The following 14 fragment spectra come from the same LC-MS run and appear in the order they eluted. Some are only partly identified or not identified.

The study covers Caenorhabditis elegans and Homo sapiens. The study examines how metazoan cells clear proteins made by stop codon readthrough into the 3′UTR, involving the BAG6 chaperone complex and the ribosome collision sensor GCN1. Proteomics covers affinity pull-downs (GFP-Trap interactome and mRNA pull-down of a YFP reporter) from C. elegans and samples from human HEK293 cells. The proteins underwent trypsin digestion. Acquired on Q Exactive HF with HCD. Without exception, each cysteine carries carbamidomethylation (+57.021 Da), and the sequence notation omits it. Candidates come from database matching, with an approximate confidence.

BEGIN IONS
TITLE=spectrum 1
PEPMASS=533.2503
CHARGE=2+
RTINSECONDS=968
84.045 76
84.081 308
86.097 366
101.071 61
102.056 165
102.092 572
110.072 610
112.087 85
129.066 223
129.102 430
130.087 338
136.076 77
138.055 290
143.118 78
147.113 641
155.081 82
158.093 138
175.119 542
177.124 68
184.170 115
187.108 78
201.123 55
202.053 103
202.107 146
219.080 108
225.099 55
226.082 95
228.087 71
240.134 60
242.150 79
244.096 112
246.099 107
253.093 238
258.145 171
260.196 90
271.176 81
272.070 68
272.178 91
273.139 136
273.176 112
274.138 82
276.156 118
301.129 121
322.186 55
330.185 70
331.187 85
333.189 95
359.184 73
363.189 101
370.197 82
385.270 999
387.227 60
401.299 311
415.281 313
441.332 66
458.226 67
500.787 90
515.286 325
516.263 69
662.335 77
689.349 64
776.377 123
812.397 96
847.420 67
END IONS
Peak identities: 147.113 = y1 +K, 363.189 = y3 +TD, 662.335 = y6 +AEV, 847.420 = y8 +NA, 219.080 = b2 +AM[Oxidation], 129.102 = y1-18, 130.087 = y1-17, 155.081 = b2-64, 84.045 = Imm-E-18, 84.081 = Imm-K-17, 102.056 = Imm-E
Best match: AM[Oxidation]NAAEVTDK
P(correct): 45%
Could also be: M[Oxidation]ASAAAAEAEK 5%

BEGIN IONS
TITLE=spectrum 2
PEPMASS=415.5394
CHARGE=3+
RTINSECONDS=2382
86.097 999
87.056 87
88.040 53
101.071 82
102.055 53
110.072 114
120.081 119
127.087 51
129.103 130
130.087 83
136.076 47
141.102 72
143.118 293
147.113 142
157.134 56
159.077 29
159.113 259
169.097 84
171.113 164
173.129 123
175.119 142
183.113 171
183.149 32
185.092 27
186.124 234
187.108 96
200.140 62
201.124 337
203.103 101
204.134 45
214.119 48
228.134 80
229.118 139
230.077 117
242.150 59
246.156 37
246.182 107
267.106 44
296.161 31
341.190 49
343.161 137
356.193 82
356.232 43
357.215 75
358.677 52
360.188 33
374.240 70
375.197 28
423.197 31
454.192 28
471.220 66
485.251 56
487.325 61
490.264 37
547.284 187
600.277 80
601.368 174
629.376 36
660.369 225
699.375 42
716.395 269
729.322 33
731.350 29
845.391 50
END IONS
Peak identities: 147.113 = y1 +K, 204.134 = y2 +G, 341.190 = y3 +H, 731.350 = y6 +FNE, 845.391 = y7 +N, 423.197 = y7^2, 214.119 = b2 +NV, 129.103 = y1-18, 130.087 = y1-17, 187.108 = y2-17, 87.056 = a1, 186.124 = a2, 102.055 = Imm-E, 110.072 = Imm-H, 120.081 = Imm-F
Best match: NVSVNFNEHGK
P(correct): 90%
Modified residues: none
Monoisotopic mass: 1243.5945 Da
Taxon: Caenorhabditis elegans

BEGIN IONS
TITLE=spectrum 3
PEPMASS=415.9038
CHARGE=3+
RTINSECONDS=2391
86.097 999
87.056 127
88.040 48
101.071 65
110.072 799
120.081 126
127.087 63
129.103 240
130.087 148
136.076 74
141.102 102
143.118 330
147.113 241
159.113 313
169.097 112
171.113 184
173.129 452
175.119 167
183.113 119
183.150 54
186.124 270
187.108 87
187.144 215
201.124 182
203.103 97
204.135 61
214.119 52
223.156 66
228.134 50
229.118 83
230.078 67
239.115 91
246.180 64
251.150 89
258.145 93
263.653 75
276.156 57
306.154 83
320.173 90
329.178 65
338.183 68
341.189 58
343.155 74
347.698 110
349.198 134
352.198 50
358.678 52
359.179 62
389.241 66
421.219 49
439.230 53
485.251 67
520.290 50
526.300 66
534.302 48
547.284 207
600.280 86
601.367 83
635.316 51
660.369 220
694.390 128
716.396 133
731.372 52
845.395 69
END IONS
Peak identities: 147.113 = y1 +K, 276.156 = y2 +E, 389.241 = y3 +I, 526.300 = y4 +H, 263.653 = y4^2, 694.390 = y6 +PA, 347.698 = y6^2, 349.198 = y9^3 +HTI, 201.124 = b2 +SL, 338.183 = b3 +H, 439.230 = b4 +T, 129.103 = y1-18, 130.087 = y1-17, 258.145 = y2-18, 183.113 = b2-18, 320.173 = b3-18, 421.219 = b4-18, 534.302 = b5-18, 173.129 = a2, 141.102 = int(PA-28), 169.097 = int(PA), 223.156 = int(LH-28), 239.115 = int(HT), 251.150 = int(LH), 306.154 = int(PAH), 352.198 = int(LHT), 86.097 = Imm-L/I, 110.072 = Imm-H
Best match: SLHTIPAHIEK
P(correct): 99%
Modified residues: none
Monoisotopic mass: 1244.6877 Da
Taxon: Caenorhabditis elegans

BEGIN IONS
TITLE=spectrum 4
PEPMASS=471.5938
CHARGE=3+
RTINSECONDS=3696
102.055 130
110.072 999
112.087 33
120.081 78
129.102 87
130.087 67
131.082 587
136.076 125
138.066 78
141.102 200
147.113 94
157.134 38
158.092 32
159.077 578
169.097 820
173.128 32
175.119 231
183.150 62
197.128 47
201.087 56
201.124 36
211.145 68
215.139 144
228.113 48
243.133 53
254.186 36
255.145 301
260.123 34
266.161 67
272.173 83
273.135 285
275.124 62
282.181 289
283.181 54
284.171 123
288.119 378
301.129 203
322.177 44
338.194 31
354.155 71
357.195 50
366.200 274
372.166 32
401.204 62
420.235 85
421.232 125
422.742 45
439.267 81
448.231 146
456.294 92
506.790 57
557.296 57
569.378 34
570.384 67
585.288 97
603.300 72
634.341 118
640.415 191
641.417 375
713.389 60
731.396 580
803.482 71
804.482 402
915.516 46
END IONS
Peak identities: 147.113 = y1 +K, 284.171 = y2 +H, 421.232 = y3 +H, 634.341 = y6 +GGV, 731.396 = y7 +P, 366.200 = y7^2, 422.742 = y8^2 +L, 915.516 = y9 +A, 506.790 = y10^2 +P, 159.077 = b2 +SA, 288.119 = b3 +E, 401.204 = b4 +L, 129.102 = y1-18, 130.087 = y1-17, 266.161 = y2-18, 131.082 = a2, 260.123 = a3, 141.102 = int(PA-28), 169.097 = int(PA), 183.150 = int(LP-28), 201.087 = int(AE), 211.145 = int(LP), 215.139 = int(EL-28), 243.133 = int(EL), 275.124 = int(HH), 282.181 = int(LPA), 448.231 = int(PGGVH), 585.288 = int(PGGVHH), 102.055 = Imm-E, 110.072 = Imm-H
Best match: SAELPALPGGVHHK
P(correct): 99%
Modified residues: none
Monoisotopic mass: 1411.7572 Da
Taxon: Caenorhabditis elegans

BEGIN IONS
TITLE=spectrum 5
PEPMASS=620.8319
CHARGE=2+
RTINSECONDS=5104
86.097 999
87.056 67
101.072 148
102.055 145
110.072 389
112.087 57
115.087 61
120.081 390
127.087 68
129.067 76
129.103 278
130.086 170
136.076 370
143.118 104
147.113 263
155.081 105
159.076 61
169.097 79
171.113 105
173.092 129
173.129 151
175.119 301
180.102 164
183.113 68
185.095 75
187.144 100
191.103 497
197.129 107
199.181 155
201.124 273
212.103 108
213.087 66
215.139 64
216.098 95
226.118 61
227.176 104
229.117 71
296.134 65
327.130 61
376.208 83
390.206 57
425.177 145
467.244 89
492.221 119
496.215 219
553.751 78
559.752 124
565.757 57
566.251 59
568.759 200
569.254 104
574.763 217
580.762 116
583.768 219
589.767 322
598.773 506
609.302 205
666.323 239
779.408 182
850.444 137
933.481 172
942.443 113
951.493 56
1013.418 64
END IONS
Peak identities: 191.103 = y2 +TA, 159.076 = b2 +AS, 296.134 = b3 +H, 425.177 = b4 +E, 496.215 = b5 +A, 609.302 = b6 +I, 666.323 = b7 +G, 779.408 = b8 +L, 390.206 = b8^2, 850.444 = b9 +A, 951.493 = b10 +T, 173.092 = y2-18, 933.481 = b10-18, 467.244 = b10-18^2, 86.097 = Imm-L/I, 102.055 = Imm-E, 110.072 = Imm-H
Best match: ASHEAIGLATVTA
P(correct): 99%
Modified residues: none
Monoisotopic mass: 1239.6459 Da
Taxon: Caenorhabditis elegans

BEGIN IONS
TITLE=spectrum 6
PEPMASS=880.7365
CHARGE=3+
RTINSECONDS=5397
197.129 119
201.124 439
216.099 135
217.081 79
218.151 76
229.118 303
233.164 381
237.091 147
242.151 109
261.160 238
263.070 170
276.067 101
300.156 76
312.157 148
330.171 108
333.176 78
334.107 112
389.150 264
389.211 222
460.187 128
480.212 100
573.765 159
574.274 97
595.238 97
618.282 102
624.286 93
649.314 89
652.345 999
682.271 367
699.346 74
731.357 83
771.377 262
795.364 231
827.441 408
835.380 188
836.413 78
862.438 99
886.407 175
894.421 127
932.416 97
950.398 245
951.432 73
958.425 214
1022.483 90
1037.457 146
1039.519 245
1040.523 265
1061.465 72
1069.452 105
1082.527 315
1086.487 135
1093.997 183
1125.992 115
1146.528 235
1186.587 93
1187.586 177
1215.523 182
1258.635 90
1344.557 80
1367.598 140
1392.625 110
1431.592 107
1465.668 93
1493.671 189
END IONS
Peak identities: 649.314 = y5, 835.380 = y7 +GE, 950.398 = y8 +D, 1146.528 = y10 +PV, 573.765 = y10^2, 624.286 = y11^2 +T, 1069.452 = y18^2, 1125.992 = y19^2 +L, 261.160 = b2 +FL, 389.211 = b3 +Q, 1392.625 = b11, 1493.671 = b12 +T, 771.377 = y7-64, 886.407 = y8-64, 1082.527 = y10-64, 1037.457 = y18-64^2, 1093.997 = b19-17^2, 233.164 = a2, 1465.668 = a12, 312.157 = int(PVD), 389.150 = int(LCD)
Best match: FLQLCDSREDQTPVDGENVNM[Oxidation]R as its M+1 isotope
P(correct): 90%
Modified residues: oxidation on M21
Monoisotopic mass: 2638.1752 Da
Taxon: Caenorhabditis elegans

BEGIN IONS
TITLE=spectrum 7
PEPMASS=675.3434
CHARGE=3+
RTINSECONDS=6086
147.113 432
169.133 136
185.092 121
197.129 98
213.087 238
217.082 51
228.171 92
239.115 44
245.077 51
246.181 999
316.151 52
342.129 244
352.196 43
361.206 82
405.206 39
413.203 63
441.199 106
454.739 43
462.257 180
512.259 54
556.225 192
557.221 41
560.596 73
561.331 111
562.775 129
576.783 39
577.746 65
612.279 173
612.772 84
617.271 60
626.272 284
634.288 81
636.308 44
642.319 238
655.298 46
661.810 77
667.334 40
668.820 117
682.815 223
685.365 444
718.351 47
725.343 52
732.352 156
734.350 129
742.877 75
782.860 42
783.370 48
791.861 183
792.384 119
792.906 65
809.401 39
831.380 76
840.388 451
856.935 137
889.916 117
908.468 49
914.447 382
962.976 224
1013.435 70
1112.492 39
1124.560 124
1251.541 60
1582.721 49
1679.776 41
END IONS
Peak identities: 147.113 = y1 +K, 246.181 = y2 +V, 361.206 = y3 +D, 462.257 = y4 +T, 561.331 = y5 +V, 685.365 = y11^2, 742.877 = y12^2 +D, 856.935 = y14^2 +EV, 914.447 = y15^2 +D, 962.976 = y16^2 +P, 642.319 = y16^3, 197.129 = b2 +VP, 441.199 = b4 +DE, 655.298 = b6 +VD, 1112.492 = b9 +WRD, 732.352 = b12^2 +THL, 889.916 = b15^2 +VTD, 228.171 = y2-18, 169.133 = a2, 413.203 = a4, 185.092 = int(PD-28), 213.087 = int(PD), 217.082 = int(DT), 239.115 = int(TH), 245.077 = int(DE), 316.151 = int(VTD), 342.129 = int(PDE), 352.196 = int(THL), 556.225 = int(PDEVD)
Best match: VPDEVDWRDTHLVTDVK
P(correct): 99%
Modified residues: none
Monoisotopic mass: 2023.0011 Da
Taxon: Caenorhabditis elegans

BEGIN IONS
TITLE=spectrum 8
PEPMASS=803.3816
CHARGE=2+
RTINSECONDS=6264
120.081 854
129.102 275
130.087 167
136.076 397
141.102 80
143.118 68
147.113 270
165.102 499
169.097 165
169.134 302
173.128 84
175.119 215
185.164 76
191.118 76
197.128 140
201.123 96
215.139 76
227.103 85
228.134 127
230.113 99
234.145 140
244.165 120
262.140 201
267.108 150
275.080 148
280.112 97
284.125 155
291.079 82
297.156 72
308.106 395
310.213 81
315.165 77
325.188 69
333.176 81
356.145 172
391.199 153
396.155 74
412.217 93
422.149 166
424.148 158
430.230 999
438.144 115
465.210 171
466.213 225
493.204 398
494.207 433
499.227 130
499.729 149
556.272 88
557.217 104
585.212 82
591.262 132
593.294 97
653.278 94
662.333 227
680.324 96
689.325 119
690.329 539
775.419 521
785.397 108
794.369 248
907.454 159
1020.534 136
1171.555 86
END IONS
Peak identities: 147.113 = y1 +K, 262.140 = y2 +D, 333.176 = y3 +A, 430.230 = y4 +P, 593.294 = y5 +Y, 680.324 = y6 +S, 794.369 = y7 +N, 907.454 = y8 +I, 1020.534 = y9 +L, 308.106 = b2 +FC, 422.149 = b3 +N, 585.212 = b4 +Y, 129.102 = y1-18, 130.087 = y1-17, 315.165 = y3-18, 412.217 = y4-18, 280.112 = a2, 557.217 = a4, 284.125 = int(PAD), 391.199 = int(NYL), 438.144 = int(CNY), 120.081 = Imm-F, 136.076 = Imm-Y
Best match: FCNYLINSYPADK as its M+1 isotope
P(correct): 99%
Modified residues: only the fixed ones
Monoisotopic mass: 1603.7341 Da
Taxon: Caenorhabditis elegans

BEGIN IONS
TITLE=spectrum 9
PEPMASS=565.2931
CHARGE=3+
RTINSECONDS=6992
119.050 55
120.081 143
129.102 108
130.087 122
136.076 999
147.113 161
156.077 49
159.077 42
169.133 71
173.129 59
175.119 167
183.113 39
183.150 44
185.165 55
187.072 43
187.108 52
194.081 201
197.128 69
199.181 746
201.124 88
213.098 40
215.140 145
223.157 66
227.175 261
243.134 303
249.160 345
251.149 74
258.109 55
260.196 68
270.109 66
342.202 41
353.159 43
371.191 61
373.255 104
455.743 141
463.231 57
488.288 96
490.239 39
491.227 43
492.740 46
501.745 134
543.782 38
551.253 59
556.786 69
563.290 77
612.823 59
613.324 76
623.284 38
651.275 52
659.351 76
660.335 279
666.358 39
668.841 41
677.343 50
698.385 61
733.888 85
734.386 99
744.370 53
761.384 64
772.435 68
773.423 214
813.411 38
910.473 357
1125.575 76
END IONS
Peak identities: 147.113 = y1 +K, 260.196 = y2 +I, 698.385 = y6, 813.411 = y7 +N[Deamidated], 910.473 = y8 +P, 455.743 = y8^2, 129.102 = y1-18, 130.087 = y1-17, 249.160 = a2, 371.191 = int(LQE), 463.231 = int(LHPN[Deamidated]), 651.275 = int(PN[Deamidated]AFGY), 120.081 = Imm-F, 136.076 = Imm-Y
Best match: YLQELHPN[Deamidated]AFGYIK
P(correct): 70%

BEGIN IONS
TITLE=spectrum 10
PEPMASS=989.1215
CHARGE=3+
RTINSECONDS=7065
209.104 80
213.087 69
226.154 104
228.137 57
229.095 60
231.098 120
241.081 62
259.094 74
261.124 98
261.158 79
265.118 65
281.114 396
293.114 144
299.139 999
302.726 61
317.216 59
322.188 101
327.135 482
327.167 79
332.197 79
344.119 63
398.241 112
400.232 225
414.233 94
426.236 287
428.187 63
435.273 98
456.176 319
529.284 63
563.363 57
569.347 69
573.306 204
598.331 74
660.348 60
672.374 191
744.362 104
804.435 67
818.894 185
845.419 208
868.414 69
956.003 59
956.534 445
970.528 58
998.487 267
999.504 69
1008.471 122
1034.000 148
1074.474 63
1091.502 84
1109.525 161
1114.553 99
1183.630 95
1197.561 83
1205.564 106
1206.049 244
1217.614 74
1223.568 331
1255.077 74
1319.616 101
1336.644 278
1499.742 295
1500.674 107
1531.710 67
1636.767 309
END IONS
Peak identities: 400.232 = y3 +PQR, 744.362 = y6 +TNE, 845.419 = y7 +T, 1008.471 = y8 +Y, 1109.525 = y9 +T, 1223.568 = y10 +N, 1336.644 = y11 +I, 1499.742 = y12 +Y, 1636.767 = y13 +H, 818.894 = y13^2, 868.414 = y14^2 +V, 998.487 = y16^2 +PY, 1034.000 = y17^2 +A, 1091.502 = y18^2 +D, 1205.564 = y20^2 +NN, 1255.077 = y21^2 +V, 1319.616 = y22^2 +E, 327.135 = b2 +YY, 456.176 = b3 +E, 299.139 = a2, 428.187 = a3, 228.137 = int(IN), 229.095 = int(NN), 261.124 = int(PY), 265.118 = int(TY), 293.114 = int(YE), 344.119 = int(NND)
Best match: YYEVNNDAPYVHYINTYTTNEPQR as its M+1 isotope
P(correct): 95%
Modified residues: none
Monoisotopic mass: 2963.3362 Da
Taxon: Caenorhabditis elegans

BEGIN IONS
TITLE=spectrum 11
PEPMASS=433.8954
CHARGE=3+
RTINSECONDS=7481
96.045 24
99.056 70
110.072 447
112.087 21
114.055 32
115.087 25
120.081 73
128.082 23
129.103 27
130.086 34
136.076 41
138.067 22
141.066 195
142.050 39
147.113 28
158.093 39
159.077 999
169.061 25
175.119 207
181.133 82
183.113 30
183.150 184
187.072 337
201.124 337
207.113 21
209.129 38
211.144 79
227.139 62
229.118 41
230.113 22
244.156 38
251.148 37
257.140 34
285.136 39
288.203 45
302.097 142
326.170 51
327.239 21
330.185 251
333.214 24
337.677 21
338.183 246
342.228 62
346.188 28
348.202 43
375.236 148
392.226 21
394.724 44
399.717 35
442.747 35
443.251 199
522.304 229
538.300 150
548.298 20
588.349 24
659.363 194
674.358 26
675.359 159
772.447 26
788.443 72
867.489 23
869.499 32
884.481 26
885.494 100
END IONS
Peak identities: 175.119 = y1 +R, 288.203 = y2 +I, 375.236 = y3 +S, 522.304 = y4 +F, 675.359 = y5 +H[Oxidation], 338.183 = y5^2, 788.443 = y6 +L, 394.724 = y6^2, 885.494 = y7 +P, 443.251 = y7^2, 187.072 = b2 +DA, 302.097 = b3 +D, 158.093 = y1-17, 867.489 = y7-18, 548.298 = y9-18^2, 169.061 = b2-18, 159.077 = a2, 183.113 = int(SI-18), 183.150 = int(LP-28), 201.124 = int(SI), 211.144 = int(LP), 229.118 = int(DL), 326.170 = int(DLP), 110.072 = Imm-H, 112.087 = Imm-R-17, 120.081 = Imm-F
Best match: DADLPLH[Oxidation]FSIR
P(correct): 65%

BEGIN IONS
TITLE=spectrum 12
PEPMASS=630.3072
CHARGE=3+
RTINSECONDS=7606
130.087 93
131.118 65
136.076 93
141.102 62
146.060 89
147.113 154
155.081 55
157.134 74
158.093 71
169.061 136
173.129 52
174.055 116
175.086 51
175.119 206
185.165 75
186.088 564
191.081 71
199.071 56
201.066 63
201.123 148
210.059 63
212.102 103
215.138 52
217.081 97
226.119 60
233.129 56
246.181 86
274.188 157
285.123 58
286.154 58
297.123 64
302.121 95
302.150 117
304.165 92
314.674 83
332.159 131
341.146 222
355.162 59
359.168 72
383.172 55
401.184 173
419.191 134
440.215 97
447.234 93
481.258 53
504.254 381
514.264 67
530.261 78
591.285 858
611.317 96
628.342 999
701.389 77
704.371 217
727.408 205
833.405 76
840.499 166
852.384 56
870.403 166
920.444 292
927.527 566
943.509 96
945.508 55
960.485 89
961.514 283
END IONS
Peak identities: 175.119 = y1 +R, 447.234 = y4 +ANS, 504.254 = y5 +G, 591.285 = y6 +S, 704.371 = y7 +I, 833.405 = y8 +E, 920.444 = y9 +S, 302.150 = b2 +VW[Oxidation], 530.261 = b4 +LD, 870.403 = b7 +PNE, 158.093 = y1-17, 359.168 = y3-17, 852.384 = b7-18, 341.146 = int(PNE), 440.215 = int(LDPN)
Best match: VW[Oxidation]LDPNEVSEISGANSR
P(correct): 65%
Could also be: VWLDP[Oxidation]NEVSEISGANSR 5%

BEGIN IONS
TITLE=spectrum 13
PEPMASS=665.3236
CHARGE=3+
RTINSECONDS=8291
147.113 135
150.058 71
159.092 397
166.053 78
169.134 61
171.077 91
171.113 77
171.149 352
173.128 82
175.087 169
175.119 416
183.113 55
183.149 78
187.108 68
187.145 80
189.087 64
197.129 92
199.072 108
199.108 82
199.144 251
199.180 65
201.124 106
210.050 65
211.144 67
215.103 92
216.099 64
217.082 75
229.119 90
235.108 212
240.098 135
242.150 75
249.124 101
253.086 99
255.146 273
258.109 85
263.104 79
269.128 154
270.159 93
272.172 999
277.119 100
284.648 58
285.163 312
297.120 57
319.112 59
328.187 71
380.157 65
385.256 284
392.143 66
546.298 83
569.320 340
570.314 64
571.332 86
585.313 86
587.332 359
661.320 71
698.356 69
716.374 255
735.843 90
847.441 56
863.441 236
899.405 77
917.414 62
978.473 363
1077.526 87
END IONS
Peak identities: 175.119 = y1 +R, 272.172 = y2 +P, 385.256 = y3 +I, 587.332 = y4 +W[Oxidation], 716.374 = y5 +E, 863.441 = y6 +F, 978.473 = y7 +D, 199.144 = b2 +VV, 328.187 = b3 +E, 917.414 = b9, 255.146 = y2-17, 569.320 = y4-18, 698.356 = y5-18, 899.405 = b9-18, 171.149 = a2, 171.077 = int(TS-18), 183.149 = int(IP-28), 187.108 = int(VD-28), 189.087 = int(TS), 199.072 = int(SE-18), 201.124 = int(VE-28), 211.144 = int(IP), 215.103 = int(VD), 217.082 = int(SE), 229.119 = int(VE), 235.108 = int(DF-28), 240.098 = int(EQ-18), 249.124 = int(FE-28), 258.109 = int(EQ), 263.104 = int(DF), 277.119 = int(FE), 392.143 = int(DFE), 159.092 = Imm-W
Best match: VVEQGTSSEVDFEW[Oxidation]IPR
P(correct): 75%

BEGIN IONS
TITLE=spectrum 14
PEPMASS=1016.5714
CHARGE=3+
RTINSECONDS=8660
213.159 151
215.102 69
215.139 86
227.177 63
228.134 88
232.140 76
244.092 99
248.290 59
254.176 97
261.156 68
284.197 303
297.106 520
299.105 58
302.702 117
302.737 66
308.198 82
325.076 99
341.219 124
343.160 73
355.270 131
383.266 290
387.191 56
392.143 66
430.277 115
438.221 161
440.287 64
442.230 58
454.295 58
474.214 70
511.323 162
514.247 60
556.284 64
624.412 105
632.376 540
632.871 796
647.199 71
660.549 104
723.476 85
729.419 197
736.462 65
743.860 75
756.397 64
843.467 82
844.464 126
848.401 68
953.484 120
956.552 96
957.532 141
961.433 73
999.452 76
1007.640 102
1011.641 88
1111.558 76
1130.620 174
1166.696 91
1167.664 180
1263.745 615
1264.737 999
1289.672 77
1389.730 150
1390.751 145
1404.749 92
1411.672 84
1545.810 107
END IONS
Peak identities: 232.140 = y2 +GR, 430.277 = y4 +VV, 729.419 = y7 +GLE, 844.464 = y8 +N[Deamidated], 957.532 = y9 +L, 1167.664 = y11 +PI, 1264.737 = y12 +P, 632.871 = y12^2, 213.159 = b2 +IV, 284.197 = b3 +A, 383.266 = b4 +V, 624.412 = b7 +IGA, 723.476 = b8 +V, 355.270 = a4, 228.134 = int(GAV), 308.198 = int(LPP), 341.219 = int(AVIG), 343.160 = int(DVQ), 392.143 = int(FDE), 442.230 = int(VDVQ)
Best match: IVAVIGAVVDVQFDENLPPILN[Deamidated]GLEVVGR as its M+1 isotope
P(correct): 75%
Could also be: IVAVIGAVVDVQFDEN[Deamidated]LPPILNGLEVVGR as its M+1 isotope 10%
Taxon: Caenorhabditis elegans